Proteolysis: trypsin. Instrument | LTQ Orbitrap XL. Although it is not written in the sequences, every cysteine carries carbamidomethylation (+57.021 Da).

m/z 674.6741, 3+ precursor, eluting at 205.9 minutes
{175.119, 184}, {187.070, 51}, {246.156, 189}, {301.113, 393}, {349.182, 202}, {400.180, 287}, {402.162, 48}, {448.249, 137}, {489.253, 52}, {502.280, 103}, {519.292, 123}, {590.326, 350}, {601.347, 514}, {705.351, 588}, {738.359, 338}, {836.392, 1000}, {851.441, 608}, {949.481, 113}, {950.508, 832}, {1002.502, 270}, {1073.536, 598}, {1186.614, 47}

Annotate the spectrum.
175.119 is y1, 349.182 is y3, 402.162 is int. SQAD, 448.249 is y4, 502.280 is b4, 519.292 is y5, 590.326 is y6, 601.347 is b5, 705.351 is y7, 836.392 is y8, 949.481 is y9, 1002.502 is b9, 1073.536 is b10, 1186.614 is b11

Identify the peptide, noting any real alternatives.
RMTLVSQADAIMDAAVSSR
Match probability: 99%
Apparently also in the isolation window: DANVVIFVMDAR (2+, m/z 675.35): 187.070 is b2, 246.156 is y2, 301.113 is b3, 400.180 is b4, 738.359 is y6, 851.441 is y7, 950.508 is y8